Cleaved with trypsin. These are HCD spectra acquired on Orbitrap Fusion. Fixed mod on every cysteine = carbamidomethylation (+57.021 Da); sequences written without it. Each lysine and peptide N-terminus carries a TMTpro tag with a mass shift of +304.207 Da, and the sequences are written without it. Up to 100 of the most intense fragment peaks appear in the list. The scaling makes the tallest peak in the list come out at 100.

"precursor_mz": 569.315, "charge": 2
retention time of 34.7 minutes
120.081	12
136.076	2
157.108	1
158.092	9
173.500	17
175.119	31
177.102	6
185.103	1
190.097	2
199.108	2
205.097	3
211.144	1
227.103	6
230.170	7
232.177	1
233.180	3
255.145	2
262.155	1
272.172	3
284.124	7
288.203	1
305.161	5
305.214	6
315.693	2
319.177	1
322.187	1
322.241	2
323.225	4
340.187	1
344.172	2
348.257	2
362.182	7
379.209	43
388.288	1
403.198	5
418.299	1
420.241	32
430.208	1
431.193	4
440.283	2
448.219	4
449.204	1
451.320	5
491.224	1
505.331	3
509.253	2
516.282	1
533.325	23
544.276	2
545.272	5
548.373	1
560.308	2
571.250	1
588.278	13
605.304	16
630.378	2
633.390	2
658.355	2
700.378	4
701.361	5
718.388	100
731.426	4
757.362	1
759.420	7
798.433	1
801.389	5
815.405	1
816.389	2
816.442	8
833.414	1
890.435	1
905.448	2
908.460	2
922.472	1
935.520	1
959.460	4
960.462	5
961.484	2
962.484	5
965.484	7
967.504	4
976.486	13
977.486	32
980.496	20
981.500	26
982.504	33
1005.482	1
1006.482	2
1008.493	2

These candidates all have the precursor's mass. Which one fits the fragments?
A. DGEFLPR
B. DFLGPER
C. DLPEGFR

C (DLPEGFR).

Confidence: 99%
Assignments: F immonium at 120.08, y(1)-H2O at 157.11, y(1)-NH3 at 158.09, y(1) at 175.12, internal-GF-CO at 177.10, internal-PE-CO at 199.11, internal-GF at 205.10, internal-LP at 211.14, internal-PE at 227.10, internal-PEG at 284.12, y(2)-NH3 at 305.16, tag ion at 305.21, y(2) at 322.19, internal-LPE at 340.19, y(3)-NH3 at 362.18, y(3) at 379.21, b(1) at 420.24, internal-PEGF at 431.19, y(4)-NH3 at 491.22, a(2) at 505.33, b(2) at 533.33, prec-H2O 2+ at 560.31, y(5)-NH3 at 588.28, y(5) at 605.30, b(3) at 630.38, y(6)-H2O at 700.38, y(6)-NH3 at 701.36, y(6) at 718.39, a(4) at 731.43, b(4) at 759.42, b(5)-H2O at 798.43, b(5) at 816.44